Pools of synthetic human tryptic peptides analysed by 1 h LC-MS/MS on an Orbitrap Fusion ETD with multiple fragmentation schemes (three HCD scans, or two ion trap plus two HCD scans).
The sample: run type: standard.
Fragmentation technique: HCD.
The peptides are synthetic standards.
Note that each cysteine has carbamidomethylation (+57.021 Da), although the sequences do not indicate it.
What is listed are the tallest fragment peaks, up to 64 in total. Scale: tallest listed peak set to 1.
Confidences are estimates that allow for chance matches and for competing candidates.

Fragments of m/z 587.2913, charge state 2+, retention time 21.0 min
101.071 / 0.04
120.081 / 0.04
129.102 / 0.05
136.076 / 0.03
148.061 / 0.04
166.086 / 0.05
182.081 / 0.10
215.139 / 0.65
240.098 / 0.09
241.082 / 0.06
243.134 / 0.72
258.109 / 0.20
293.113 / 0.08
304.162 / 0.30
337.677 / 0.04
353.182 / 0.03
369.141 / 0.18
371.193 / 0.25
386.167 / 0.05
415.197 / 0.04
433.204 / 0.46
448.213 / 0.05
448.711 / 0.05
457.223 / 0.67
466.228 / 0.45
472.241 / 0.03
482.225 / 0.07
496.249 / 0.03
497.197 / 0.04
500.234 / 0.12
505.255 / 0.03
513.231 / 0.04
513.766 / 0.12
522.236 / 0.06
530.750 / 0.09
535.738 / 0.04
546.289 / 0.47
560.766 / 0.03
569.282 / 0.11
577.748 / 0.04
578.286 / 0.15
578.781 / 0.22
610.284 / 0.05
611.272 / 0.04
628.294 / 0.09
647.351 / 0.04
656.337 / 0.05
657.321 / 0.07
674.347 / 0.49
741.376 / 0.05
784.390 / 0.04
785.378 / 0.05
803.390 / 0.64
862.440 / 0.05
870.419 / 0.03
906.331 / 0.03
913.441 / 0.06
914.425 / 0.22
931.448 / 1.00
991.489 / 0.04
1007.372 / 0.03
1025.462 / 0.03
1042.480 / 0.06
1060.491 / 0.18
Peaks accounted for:
101.071 → imm Q
148.061 → y1
215.139 → a2
240.098 → internal-EQ-H2O
243.134 → b2
258.109 → internal-EQ
304.162 → y2
337.677 → y5 2+
353.182 → b3-H2O
371.193 → b3
386.167 → internal-QEQ
415.197 → y3-H2O
433.204 → y3
457.223 → y7-H2O 2+
466.228 → y7 2+
472.241 → a4
482.225 → b4-H2O
500.234 → b4
505.255 → b8-NH3 2+
513.766 → b8 2+
522.236 → y8-NH3 2+
530.750 → y8 2+
546.289 → y4
578.286 → prec-H2O 2+
578.781 → prec-NH3 2+
610.284 → b5-H2O
611.272 → b5-NH3
628.294 → b5
656.337 → y5-H2O
657.321 → y5-NH3
674.347 → y5
741.376 → b6
785.378 → y6-H2O
803.390 → y6
870.419 → b7
913.441 → y7-H2O
914.425 → y7-NH3
931.448 → y7
1042.480 → y8-H2O
1060.491 → y8
Best match: LEQEQLERE [0.99]
Modified residues: none | Chemical formula: C48H80N14O20 | Precursor mass error: +0.6 ppm | Matched intensity: 87% | Bond coverage: 8 of 8 | Neutral mass: 1172.568 Da | Order not shown by the fragments: none